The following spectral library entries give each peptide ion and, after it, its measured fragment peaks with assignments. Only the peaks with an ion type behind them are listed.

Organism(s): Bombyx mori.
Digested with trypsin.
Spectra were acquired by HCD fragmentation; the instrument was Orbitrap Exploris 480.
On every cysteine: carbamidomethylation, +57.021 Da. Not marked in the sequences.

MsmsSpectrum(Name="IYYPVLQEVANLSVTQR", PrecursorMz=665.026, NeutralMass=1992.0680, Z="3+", mz_array=[169.1336, 175.1192, 186.0877, 197.1288, 242.1501, 249.1601, 258.1089, 277.1548, 303.1770, 310.2134, 360.1934, 371.1920, 404.2260, 438.2722, 503.2947, 567.3127, 590.3268, 636.3367, 703.4125, 749.4277, 817.4468, 871.4685, 888.4916, 987.5662, 1006.5264, 1116.6011, 1244.6550, 1357.7407], intensity_array=[249, 242, 86, 309, 119, 752, 106, 546, 84, 176, 108, 103, 302, 158, 325, 224, 1000, 174, 275, 103, 701, 173, 587, 185, 146, 201, 94, 105], assignment=["PV-28 internal", "y1", "AN internal", "PV internal", "LQ internal", "a2", "QE internal", "b2", "y2", "PVL internal", "YPV internal", "LQE internal", "y3", "PVLQ internal", "y4", "PVLQE internal", "y5", "b5", "y6", "b6", "y7", "y8-17", "y8", "y9", "b8", "y10", "y11", "y12"])
Estimated probability: 90%